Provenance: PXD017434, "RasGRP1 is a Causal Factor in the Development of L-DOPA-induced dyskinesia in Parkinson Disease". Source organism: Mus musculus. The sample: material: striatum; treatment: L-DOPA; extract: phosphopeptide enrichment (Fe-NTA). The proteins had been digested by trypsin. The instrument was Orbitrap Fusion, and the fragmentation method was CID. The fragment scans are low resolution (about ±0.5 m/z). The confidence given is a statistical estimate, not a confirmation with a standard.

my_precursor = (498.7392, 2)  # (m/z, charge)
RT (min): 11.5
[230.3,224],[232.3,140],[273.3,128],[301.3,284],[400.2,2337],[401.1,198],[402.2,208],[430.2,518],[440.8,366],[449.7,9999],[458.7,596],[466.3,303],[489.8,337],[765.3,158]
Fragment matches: {"400.2": "y4", "301.3": "b1", "430.2": "b2", "765.3": "b5", "402.2": "a2", "449.7": "precursor-H3PO4++", "489.8": "precursor-H2O++", "401.1": "y4 iso1"}
Best match: (tmt)-AES(ph)PAGR
ID confidence: 98%
Mods: a TMT 6/10/11-plex tag on the N-terminus and phosphorylation on S3
Chemical formula: C35[13C]4H67N11[15N]O16P
Monoisotopic mass: 995.4640 Da
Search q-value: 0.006
Source protein: Apoptotic chromatin condensation inducer in the nucleus (Acin1, Q9JIX8)
Location: 489-495
Organism: Mus musculus
Measured neutral mass: 995.464 Da
Order not shown by the fragments: P4-A5, G6-R7